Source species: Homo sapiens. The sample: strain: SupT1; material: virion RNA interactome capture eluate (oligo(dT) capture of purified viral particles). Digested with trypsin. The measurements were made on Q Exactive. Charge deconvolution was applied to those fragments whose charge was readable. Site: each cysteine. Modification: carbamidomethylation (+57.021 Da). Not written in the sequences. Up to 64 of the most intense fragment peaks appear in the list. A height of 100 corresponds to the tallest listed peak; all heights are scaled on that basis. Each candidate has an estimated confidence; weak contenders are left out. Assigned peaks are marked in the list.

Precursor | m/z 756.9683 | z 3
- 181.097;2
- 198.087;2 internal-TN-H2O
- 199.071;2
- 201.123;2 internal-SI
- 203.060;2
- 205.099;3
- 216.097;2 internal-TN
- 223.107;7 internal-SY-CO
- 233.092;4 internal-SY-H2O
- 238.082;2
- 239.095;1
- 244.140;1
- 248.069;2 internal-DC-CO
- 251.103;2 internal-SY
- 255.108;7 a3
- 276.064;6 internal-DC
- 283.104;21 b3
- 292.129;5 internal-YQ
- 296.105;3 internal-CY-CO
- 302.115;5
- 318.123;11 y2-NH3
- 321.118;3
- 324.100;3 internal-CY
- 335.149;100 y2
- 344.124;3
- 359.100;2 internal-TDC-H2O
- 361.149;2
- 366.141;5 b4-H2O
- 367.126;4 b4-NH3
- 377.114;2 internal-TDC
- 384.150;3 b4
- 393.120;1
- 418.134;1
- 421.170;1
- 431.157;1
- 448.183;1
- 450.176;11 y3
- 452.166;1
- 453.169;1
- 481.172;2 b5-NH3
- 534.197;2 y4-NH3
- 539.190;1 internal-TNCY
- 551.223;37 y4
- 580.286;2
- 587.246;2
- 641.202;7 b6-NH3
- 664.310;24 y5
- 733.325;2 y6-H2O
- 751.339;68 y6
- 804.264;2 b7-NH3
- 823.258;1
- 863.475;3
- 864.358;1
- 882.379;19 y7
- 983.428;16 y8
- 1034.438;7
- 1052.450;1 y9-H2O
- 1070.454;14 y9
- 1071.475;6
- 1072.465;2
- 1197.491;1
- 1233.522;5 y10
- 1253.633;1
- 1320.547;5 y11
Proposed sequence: N(-17.03)GQTNCYQSYSTMSITDCR
Posterior probability: 70%
Competing matches: anything else (30%)